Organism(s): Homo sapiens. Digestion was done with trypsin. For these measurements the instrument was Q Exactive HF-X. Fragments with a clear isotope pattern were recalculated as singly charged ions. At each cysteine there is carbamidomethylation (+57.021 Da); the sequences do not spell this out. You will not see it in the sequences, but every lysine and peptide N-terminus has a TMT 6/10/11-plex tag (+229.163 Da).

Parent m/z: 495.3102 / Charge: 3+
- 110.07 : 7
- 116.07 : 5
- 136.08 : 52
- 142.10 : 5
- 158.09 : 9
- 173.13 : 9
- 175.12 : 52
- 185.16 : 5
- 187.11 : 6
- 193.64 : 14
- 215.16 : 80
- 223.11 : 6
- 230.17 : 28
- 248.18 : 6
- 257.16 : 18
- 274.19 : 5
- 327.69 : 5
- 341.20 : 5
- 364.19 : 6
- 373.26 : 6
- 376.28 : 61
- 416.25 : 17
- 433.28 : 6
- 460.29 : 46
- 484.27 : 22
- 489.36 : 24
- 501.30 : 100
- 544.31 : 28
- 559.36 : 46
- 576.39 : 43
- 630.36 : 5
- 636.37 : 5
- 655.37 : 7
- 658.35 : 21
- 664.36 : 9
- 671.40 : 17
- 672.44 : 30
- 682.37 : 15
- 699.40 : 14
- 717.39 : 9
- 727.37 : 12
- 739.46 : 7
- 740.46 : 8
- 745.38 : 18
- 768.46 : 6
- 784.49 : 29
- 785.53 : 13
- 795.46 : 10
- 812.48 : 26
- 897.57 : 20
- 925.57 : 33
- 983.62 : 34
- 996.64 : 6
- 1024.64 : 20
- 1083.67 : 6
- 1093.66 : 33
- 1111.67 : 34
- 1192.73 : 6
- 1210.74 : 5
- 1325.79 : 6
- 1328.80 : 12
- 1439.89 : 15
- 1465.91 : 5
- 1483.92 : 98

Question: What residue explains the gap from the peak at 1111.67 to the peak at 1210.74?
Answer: The two peaks differ by 99.07; this matches valine (V), residue mass 99.07.

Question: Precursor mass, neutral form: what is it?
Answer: From (m/z − 1.00728) × 3 we get 1482.909 Da.

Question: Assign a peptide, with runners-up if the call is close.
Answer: RDPTLLVSVVR (confidence 99%)

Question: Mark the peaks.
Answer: y1 at 175.12, y2 at 274.19, y3 at 373.26, y4 at 460.29, y5 at 559.36, y6 at 672.44, y7 at 785.53, y9 at 983.62, b1++ at 193.64, b2 at 501.30, b4 at 699.40, b5 at 812.48, b6 at 925.57, b7 at 1024.64, b8 at 1111.67, b9 at 1210.74, y1-NH3 at 158.09, y2-NH3 at 257.16, b2-NH3 at 484.27, b4-NH3 at 682.37, b4-H2O++ at 341.20, b5-NH3 at 795.46, b8-H2O at 1093.66, b9-H2O at 1192.73, a4 at 671.40, a5 at 784.49, a6 at 897.57, a7 at 996.64, a8 at 1083.67, p at 1483.92, int(VS) at 187.11, whole tag at 230.17

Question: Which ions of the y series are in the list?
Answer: y1, y2, y3, y4, y5, y6, y7 and y9.

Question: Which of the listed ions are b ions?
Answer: b1, b2, b4, b5, b6, b7, b8 and b9.

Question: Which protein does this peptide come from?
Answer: Exocyst complex component 3 (EXOC3, O60645), residues 204 to 214.

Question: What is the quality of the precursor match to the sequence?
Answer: We calculate m/z 495.3101, so the error is +0.2 ppm.